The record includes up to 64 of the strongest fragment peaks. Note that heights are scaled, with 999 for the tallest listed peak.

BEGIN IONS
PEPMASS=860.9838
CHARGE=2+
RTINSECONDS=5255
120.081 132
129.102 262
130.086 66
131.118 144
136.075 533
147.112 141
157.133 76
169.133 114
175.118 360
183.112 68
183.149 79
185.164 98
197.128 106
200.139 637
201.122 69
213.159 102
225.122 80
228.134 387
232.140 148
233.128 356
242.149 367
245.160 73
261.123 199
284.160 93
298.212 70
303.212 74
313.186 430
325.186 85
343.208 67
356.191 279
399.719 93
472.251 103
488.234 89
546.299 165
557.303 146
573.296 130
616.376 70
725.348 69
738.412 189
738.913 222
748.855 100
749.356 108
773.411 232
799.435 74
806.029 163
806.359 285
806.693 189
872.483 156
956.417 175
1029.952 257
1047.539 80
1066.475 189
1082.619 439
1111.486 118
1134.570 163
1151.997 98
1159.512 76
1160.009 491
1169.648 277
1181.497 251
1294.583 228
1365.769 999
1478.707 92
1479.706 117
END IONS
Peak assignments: {"175.118": "y1", "200.139": "a2", "228.134": "b2", "284.160": "int. PVS", "325.186": "int. QPV", "356.191": "b3", "472.251": "y4", "573.296": "y5", "738.412": "y14-H2O 2+", "738.913": "y14-NH3 2+", "773.411": "y7", "872.483": "y8", "1082.619": "y10", "1169.648": "y11", "1365.769": "y13"}
Putative IDs:
1. NIQPVSPIVTVTPAER | 99%
Modifications: none
Formula: C76H129N21O24
Error: +0.6 ppm
Matched intensity: 37%
Bonds covered: 9 of 15
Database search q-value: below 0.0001
From protein: Protein phosphatase 1 regulatory subunit (ppp1r12c, A0A671TMA3)
Location: 520-535
Taxon: Sparus aurata
Order not fixed by the main ion series: N1-I2, P4-V5, P7-I8, T10-V11, P13-E15
Likely also present: LQALLDFEEDGGEKR (2+), giving b2 242.149, y2 303.212, b3 313.186, y5 546.299, y9 1066.475, y10 1181.497, y11 1294.583, y13 1478.707

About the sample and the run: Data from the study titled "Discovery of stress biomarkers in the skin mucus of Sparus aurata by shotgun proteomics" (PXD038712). The sample derives from Sparus aurata. Sample details: material: skin mucus; treatment: hypoxia. Protease: trypsin. Acquired on Q Exactive.